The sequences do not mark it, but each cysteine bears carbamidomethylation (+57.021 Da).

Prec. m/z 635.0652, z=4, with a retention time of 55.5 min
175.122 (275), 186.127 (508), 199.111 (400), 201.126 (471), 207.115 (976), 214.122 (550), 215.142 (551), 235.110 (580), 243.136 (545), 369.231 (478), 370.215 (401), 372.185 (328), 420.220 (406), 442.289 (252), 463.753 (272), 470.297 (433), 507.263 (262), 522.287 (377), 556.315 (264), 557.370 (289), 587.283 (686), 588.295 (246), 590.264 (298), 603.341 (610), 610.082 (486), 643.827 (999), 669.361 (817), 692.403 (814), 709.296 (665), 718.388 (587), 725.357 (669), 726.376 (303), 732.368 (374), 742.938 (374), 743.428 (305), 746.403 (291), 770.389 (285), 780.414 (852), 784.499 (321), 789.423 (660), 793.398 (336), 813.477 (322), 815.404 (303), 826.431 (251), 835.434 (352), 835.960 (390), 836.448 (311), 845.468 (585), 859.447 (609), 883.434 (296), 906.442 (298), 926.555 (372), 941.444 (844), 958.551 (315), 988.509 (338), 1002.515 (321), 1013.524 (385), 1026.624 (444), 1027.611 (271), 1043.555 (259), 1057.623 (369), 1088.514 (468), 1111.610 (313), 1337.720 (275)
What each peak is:
y1 +R: 175.12
y4 +GTS: 420.22
y7 +GIQ: 718.39
y8 +A: 789.42
y9²⁺ +H: 463.75
y10 +S: 1013.52
y10²⁺: 507.26
y11²⁺ +C: 587.28
y12²⁺ +L: 643.83
y13²⁺ +Y: 725.36
b2 +IT: 215.14
b7: 826.43
b8 +D: 941.44
b9 +F: 1088.51
int AGIQ: 370.22
What it could be: {"ITHPTEFDFYLCSHAGIQGTSR": 0.90}
Chemical formula: C112H165N31O35S; Theoretical neutral mass: 2536.1805 Da; Precursor error: +20.2 ppm; Explained intensity: 27%; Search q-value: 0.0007; Source protein: Protein argonaute-2 (AGO2, Q9UKV8); Neutral mass: 2536.232 Da

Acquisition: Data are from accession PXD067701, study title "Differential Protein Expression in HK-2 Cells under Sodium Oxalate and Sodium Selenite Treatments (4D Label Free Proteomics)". Organism(s): Homo sapiens. The sample: strain: HK-2; material: cells. Cleaved with trypsin. Fragmentation: HCD; instrument: Q Exactive.